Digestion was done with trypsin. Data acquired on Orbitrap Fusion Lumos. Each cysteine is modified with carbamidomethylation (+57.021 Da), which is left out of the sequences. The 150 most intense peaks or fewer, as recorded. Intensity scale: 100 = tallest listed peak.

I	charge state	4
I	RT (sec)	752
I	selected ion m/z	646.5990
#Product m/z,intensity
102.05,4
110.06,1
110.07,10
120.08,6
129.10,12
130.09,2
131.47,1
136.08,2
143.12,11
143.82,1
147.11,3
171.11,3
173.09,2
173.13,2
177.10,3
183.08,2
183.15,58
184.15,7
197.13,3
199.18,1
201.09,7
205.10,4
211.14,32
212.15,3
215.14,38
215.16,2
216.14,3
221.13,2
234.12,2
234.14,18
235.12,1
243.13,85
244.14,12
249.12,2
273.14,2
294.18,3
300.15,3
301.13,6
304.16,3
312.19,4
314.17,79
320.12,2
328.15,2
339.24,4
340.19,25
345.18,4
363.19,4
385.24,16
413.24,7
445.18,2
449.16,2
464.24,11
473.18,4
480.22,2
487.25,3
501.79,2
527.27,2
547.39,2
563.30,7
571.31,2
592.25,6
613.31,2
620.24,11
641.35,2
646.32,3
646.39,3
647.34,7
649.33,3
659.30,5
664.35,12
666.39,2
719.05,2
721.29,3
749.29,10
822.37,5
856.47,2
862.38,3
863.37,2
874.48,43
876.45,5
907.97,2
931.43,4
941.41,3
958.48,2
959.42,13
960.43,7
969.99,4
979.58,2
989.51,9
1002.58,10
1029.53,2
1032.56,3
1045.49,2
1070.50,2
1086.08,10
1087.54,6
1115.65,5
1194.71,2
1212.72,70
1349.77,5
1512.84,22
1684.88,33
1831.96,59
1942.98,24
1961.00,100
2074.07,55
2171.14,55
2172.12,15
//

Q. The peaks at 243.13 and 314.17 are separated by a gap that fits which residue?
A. The gap equals 71.04 and corresponds to alanine (A), which has a residue mass of 71.04.

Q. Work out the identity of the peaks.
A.
| m/z | ion |
|---|---|
| 102.05 | immonium E |
| 110.07 | immonium H |
| 120.08 | immonium F |
| 129.10 | y(1)-H2O |
| 130.09 | y(1)-NH3 |
| 136.08 | immonium Y |
| 143.12 | AV-CO internal |
| 147.11 | y(1) |
| 171.11 | AV internal |
| 173.09 | y(3)-H2O^2+ |
| 177.10 | FG-CO internal |
| 183.08 | EA-H2O internal |
| 183.15 | PL-CO internal |
| 184.15 | PL-CO internal M+1 |
| 197.13 | VP internal |
| 201.09 | EA internal |
| 205.10 | FG internal |
| 211.14 | PL internal |
| 212.15 | PL internal M+1 |
| 215.14 | a(2) |
| 216.14 | a(2) M+1 |
| 234.14 | y(2) |
| 235.12 | HP internal |
| 243.13 | b(2) |
| 244.14 | b(2) M+1 |
| 273.14 | YH-CO internal |
| 294.18 | PIT-H2O internal |
| 300.15 | EAV internal |
| 301.13 | YH internal |
| 312.19 | PIT internal |
| 314.17 | b(3) |
| 320.12 | FGD internal |
| 339.24 | PLK internal |
| 340.19 | PLE internal |
| 345.18 | y(3)-H2O |
| 363.19 | y(3) |
| 385.24 | a(4) |
| 413.24 | b(4) |
| 464.24 | y(4) |
| 473.18 | GDYH internal |
| 487.25 | PLEF internal |
| 501.79 | y(9)^2+ |
| 563.30 | y(5) |
| 641.35 | PITVTE internal |
| 659.30 | PLEFGD internal |
| 664.35 | y(6) |
| 666.39 | y(12)-H2O^2+ |
| 874.48 | y(8) |
| 907.97 | y(16)-NH3^2+ |
| 1002.58 | y(9) |
| 1086.08 | y(19)^2+ |
| 1194.71 | y(11)-H2O |
| 1212.72 | y(11) |
| 1349.77 | y(12) |
| 1512.84 | y(13) |
| 1684.88 | y(15) |
| 1831.96 | y(16) |
| 1942.98 | y(17)-H2O |
| 1961.00 | y(17) |
| 2074.07 | y(18) |
| 2171.14 | y(19) |
| 2172.12 | y(19) M+1 |

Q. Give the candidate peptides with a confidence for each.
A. LEAVPLEFGDYHPLKPITVTESK
Assignment confidence: secure